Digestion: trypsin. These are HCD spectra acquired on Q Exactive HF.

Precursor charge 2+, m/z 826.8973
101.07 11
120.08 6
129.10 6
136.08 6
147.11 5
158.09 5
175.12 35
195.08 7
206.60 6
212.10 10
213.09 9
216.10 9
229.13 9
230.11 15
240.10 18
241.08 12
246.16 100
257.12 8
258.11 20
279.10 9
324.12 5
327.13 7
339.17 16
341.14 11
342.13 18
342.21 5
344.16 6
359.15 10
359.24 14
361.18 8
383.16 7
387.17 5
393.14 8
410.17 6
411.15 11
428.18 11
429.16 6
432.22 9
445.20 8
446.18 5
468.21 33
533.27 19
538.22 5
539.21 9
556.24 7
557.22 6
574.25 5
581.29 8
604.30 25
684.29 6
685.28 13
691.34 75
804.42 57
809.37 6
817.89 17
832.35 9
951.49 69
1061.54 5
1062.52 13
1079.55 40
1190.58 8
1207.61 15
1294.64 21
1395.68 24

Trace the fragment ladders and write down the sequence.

Precursor neutral mass is 1651.780 Da (m/z 826.8973, charge state 2+).

From the C-terminus, the y series, with water plus one proton (19.018) as its origin:
y1 175.12: +156.10 = R
y2 246.16: +71.04 = A
y3 361.18: +115.02 = D
y4 432.22: +71.04 = A
y5 533.27: +101.05 = T
y6 604.30: +71.03 = A
y7 691.34: +87.04 = S
y8 804.42: +113.08 = L/I
y9 951.49: +147.07 = F
y10 1079.55: +128.06 = Q
y11 1207.61: +128.06 = Q
y12 1294.64: +87.03 = S
y13 1395.68: +101.04 = T
Between the last y ion and the whole peptide (MH+): 257.11 = maybe A + W, or E + Q; order not shown

b series, N-terminal residue first, counted from a proton (1.007):
b2 258.11: +257.10 = maybe A + W, or E + Q; order not shown
b3 359.15: +101.04 = T
b4 446.18: +87.03 = S
b5 574.25: +128.07 = Q

That gives (257.10 Da)TSQQFLSATADAR; these steps do not settle the rest. Read L as L or I.

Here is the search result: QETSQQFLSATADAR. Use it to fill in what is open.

QE accounts for the 257.10 gap (calc. 257.101).
Peptide mass: 1651.780 Da (calculated).

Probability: 99%
Peak labels: 246.16: y(2), 691.34: y(7), 951.49: y(9), 804.42: y(8), 1079.55: y(10), 175.12: y(1), 604.30: y(6), 1395.68: y(13), 1294.64: y(12), 258.11: b(2), 533.27: y(5), 342.13: b(3)-NH3, 240.10: b(2)-H2O, 817.89: precursor-H2O^2+, 230.11: a(2), 1207.61: y(11), 1062.52: y(10)-NH3, 685.28: b(6)-NH3, 241.08: b(2)-NH3, 341.14: b(3)-H2O, 101.07: a(1), 428.18: b(4)-H2O, 359.15: b(3), 216.10: int. SQ, 432.22: y(4), 229.13: y(2)-NH3, 832.35: b(7)-NH3, 1190.58: y(11)-NH3, 445.20: int. TSQQ, 361.18: y(3), 257.12: int. QQ, 556.24: b(5)-H2O, 344.16: y(3)-NH3, 684.29: b(6)-H2O, 429.16: b(4)-NH3, 557.22: b(5)-NH3, 120.08: imm(F), 158.09: y(1)-NH3, 446.18: b(4), 574.25: b(5), 1061.54: y(10)-H2O